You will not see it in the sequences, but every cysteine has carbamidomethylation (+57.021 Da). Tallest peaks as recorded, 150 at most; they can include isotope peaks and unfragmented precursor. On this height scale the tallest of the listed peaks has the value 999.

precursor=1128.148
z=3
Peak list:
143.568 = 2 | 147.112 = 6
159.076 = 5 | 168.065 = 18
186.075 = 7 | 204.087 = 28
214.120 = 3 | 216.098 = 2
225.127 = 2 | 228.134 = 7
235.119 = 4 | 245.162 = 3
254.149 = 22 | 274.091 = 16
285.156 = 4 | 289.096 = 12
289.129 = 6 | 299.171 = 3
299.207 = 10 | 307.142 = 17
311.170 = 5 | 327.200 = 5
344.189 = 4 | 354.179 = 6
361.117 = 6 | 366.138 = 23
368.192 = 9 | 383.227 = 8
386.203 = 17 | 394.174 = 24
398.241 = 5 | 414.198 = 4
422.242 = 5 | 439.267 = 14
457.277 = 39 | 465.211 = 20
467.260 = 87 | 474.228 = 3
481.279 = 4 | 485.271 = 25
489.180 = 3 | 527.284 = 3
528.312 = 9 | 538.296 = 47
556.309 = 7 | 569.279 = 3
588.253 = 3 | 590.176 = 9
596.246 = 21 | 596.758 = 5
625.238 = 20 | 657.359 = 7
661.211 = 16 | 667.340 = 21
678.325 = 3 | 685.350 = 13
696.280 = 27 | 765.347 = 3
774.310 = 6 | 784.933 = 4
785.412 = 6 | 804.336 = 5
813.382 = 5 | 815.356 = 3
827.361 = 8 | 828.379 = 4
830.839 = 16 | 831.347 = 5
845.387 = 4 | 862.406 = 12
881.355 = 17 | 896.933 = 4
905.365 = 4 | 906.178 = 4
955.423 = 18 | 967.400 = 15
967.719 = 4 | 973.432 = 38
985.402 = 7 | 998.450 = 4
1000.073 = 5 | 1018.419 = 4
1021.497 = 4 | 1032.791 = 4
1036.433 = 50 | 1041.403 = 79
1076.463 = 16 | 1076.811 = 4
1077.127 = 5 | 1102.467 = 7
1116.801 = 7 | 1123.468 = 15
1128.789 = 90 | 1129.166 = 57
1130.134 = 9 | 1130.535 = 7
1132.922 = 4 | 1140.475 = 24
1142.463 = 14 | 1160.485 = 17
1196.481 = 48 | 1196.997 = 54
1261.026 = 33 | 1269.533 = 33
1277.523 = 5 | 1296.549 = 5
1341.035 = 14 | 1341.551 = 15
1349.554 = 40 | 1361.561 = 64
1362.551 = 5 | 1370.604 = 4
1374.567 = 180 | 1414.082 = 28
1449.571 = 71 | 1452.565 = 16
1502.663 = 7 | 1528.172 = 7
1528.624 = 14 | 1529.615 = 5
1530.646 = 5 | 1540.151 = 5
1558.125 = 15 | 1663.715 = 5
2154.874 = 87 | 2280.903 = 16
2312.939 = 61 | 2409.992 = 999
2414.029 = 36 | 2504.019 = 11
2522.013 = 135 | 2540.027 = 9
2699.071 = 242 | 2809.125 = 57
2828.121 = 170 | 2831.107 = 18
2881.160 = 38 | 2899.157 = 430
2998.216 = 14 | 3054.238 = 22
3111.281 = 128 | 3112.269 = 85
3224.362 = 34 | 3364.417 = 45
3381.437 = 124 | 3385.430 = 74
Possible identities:
#1 GTLGGVAECQPGTGQCFCKPHVCGQACASCK | 99%
Theoretical neutral mass: 3381.4240 Da | Backbone bonds with an ion: 23 of 30 | Species: Homo sapiens | Neutral mass: 3381.422 Da
Assigned peaks: 147.112 -> y1; 307.142 -> y2; 394.174 -> y3; 465.211 -> y4; 625.238 -> y5; 696.280 -> y6; 881.355 -> y8; 1041.403 -> y9; 1277.523 -> y11; 1374.567 -> y12; 1502.663 -> y13; 985.402 -> y16^2+; 2154.874 -> y18; 2312.939 -> y20; 2409.992 -> y21; 1269.533 -> y22^2+; 1349.554 -> y23^2+; 1414.082 -> y24^2+; 1449.571 -> y25^2+; 3054.238 -> y27; 3111.281 -> y28; 3224.362 -> y29; 159.076 -> b2; 386.203 -> b5; 485.271 -> b6; 556.309 -> b7; 685.350 -> b8; 845.387 -> b9; 973.432 -> b10; 1196.481 -> y21-H2O^2+; 1261.026 -> y22-NH3^2+; 1341.035 -> y23-NH3^2+; 2809.125 -> y24-H2O; 2881.160 -> y25-NH3; 254.149 -> b3-H2O; 311.170 -> b4-H2O; 368.192 -> b5-H2O; 467.260 -> b6-H2O; 538.296 -> b7-H2O; 667.340 -> b8-H2O; 827.361 -> b9-H2O; 955.423 -> b10-H2O; 1370.604 -> b26-H2O^2+; 457.277 -> a6; 528.312 -> a7; 657.359 -> a8; 214.120 -> int. GGV; 216.098 -> int. GTG; 228.134 -> int. LGG; 235.119 -> int. PH; 285.156 -> int. GGVA; 289.096 -> int. CQ; 327.200 -> int. LGGV; 361.117 -> int. AEC; 3112.269 -> y28 13C

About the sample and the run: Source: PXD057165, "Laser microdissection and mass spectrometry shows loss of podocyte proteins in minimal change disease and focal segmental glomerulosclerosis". The sample was obtained from Homo sapiens. The sample: material: kidney glomeruli (laser-microdissected, FFPE biopsy); clinical group: membranous nephropathy. Peptides were produced with trypsin as the protease. Measured on Q Exactive.